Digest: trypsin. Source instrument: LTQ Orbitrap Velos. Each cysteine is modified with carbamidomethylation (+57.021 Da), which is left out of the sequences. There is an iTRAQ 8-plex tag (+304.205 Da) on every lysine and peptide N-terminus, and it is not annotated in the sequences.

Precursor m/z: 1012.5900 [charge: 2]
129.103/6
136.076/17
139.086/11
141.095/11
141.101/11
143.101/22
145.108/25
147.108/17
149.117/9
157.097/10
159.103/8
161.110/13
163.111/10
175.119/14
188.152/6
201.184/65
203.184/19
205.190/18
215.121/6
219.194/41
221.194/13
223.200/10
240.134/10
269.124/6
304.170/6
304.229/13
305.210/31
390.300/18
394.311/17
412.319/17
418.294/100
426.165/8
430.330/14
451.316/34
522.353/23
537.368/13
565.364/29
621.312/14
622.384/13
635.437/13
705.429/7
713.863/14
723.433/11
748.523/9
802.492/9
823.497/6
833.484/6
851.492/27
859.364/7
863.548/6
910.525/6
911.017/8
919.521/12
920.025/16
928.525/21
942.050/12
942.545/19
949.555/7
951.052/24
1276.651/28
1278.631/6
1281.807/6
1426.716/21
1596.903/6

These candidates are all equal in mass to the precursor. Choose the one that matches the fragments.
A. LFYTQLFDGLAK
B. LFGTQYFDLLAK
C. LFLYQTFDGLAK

B, peptide LFGTQYFDLLAK. Counting the matched b and y ions gives 5 for A, 11 for B and 5 for C.

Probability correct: 0.99
Labelled peaks:
451.316	y1
522.353	y2
635.437	y3
748.523	y4
863.548	y5
418.294	b1
565.364	b2
622.384	b3
723.433	b4
851.492	b5
1276.651	b8
705.429	b4-H2O
833.484	b5-H2O
390.300	a1
537.368	a2
823.497	a5
426.165	internal YFD
136.076	imm. Y
305.210	whole tag